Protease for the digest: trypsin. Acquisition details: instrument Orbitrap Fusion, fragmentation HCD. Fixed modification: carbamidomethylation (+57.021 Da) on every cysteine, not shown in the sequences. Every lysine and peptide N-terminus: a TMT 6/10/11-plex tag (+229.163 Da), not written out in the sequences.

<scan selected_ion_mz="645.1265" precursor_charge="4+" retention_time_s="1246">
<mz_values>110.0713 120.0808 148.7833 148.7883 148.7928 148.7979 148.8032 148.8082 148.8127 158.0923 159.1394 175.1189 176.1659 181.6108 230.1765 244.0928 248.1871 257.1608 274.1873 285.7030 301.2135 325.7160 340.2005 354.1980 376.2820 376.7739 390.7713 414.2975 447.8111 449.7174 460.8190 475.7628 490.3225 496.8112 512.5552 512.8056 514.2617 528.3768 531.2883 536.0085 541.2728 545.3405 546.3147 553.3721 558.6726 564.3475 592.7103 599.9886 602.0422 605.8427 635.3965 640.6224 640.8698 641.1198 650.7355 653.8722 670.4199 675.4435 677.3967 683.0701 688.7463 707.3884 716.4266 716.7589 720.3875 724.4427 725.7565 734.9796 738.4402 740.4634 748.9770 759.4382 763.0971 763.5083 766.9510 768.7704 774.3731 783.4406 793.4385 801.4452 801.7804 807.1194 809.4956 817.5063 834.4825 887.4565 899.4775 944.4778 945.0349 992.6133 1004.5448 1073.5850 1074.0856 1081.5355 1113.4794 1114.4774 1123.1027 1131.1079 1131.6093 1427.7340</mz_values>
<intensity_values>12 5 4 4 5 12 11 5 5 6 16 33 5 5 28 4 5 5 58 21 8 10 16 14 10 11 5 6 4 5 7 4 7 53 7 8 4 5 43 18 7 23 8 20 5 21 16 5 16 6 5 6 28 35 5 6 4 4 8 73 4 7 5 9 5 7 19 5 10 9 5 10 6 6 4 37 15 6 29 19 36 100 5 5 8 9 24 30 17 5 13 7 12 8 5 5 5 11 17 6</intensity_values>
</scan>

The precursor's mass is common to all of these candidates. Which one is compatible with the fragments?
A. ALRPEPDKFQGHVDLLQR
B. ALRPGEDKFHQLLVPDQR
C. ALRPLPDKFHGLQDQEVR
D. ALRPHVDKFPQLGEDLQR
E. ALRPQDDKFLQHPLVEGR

(C)

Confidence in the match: firm, 99%
Explained peaks: 110.0713 (imm(H)); 120.0808 (imm(F)); 158.0923 (y1-NH3+); 175.1189 (y1+); 244.0928 (int. QD); 257.1608 (y2-NH3+); 274.1873 (y2+); 285.7030 (b3++); 325.7160 (b4-NH3++); 390.7713 (b5++); 414.2975 (b2+); 496.8112 (b7++); 514.2617 (y4-NH3+); 531.2883 (y4+); 541.2728 (y9++); 545.3405 (b10+++); 553.3721 (b3-NH3+); 564.3475 (b11+++); 599.9886 (y13+++); 602.0422 (b12+++); 640.6224 (precursor-H2O++++); 640.8698 (precursor-NH3++++); 641.1198 (precursor-NH3++++ M+1); 675.4435 (b8++); 683.0701 (b14+++); 725.7565 (b15+++); 740.4634 (b9-NH3++); 748.9770 (b9++); 763.5083 (b5-NH3+); 768.7704 (b16+++); 774.3731 (y6+); 793.4385 (y11++); 801.7804 (b17+++); 817.5063 (b10++); 887.4565 (y7+); 899.4775 (y13++); 944.4778 (y8+); 992.6133 (b7+); 1004.5448 (y15++); 1073.5850 (y16-H2O++); 1074.0856 (y16-NH3++); 1081.5355 (y9+)